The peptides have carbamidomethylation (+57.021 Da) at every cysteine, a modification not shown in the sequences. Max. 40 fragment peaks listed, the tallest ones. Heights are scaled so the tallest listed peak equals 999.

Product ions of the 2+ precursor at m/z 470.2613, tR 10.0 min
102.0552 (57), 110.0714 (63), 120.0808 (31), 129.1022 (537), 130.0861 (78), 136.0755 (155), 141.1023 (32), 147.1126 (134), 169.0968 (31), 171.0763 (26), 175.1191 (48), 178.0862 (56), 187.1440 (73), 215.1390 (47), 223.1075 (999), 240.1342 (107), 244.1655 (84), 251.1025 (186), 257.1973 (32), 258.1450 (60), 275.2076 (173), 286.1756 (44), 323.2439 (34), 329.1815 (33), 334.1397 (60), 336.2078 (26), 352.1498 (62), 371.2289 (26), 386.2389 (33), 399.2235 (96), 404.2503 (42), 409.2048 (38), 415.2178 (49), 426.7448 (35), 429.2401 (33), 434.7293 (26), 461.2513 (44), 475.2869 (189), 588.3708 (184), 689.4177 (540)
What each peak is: 147.1126 -> y1 +K, 275.2076 -> y2 +K, 404.2503 -> y3 +E, 475.2869 -> y4 +A, 588.3708 -> y5 +L, 689.4177 -> y6 +T, 426.7448 -> y7^2+ +Y, 251.1025 -> b2 +SY, 352.1498 -> b3 +T, 129.1022 -> y1-H2O, 130.0861 -> y1-NH3, 257.1973 -> y2-H2O, 386.2389 -> y3-H2O, 286.1756 -> y5-NH3^2+, 336.2078 -> y6-H2O^2+, 334.1397 -> b3-H2O, 223.1075 -> a2, 461.2513 -> parent-H2O^2+, 187.1440 -> internal TL-CO, 215.1390 -> internal TL, 240.1342 -> internal EK-H2O, 258.1450 -> internal EK, 329.1815 -> internal AEK, 415.2178 -> internal TLAE, 102.0552 -> immonium E, 136.0755 -> immonium Y
Top candidate: SYTLAEKK
Estimated confidence: very strong, 99%
Modifications: none
Molecular formula: C42H70N10O14
Theoretical neutral mass: 938.5073 Da
Mass error: +0.8 ppm
Explained intensity: 86%
Bonds covered: 7 of 7
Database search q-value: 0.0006
From protein: Cardiomyopathy-associated protein 5 (CMYA5, Q8N3K9)
Location: 2464-2471
Measured neutral mass: 938.508 Da
Residues the ladder does not order: none

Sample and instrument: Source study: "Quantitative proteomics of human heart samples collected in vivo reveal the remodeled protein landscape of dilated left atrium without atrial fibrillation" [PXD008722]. The sample was prepared from Homo sapiens. Experimental condition: material: right atrium biopsy; clinical group: mitral valve regurgitation; fraction: 6. Digestion protease: trypsin. Acquisition details: instrument Q Exactive, fragmentation HCD.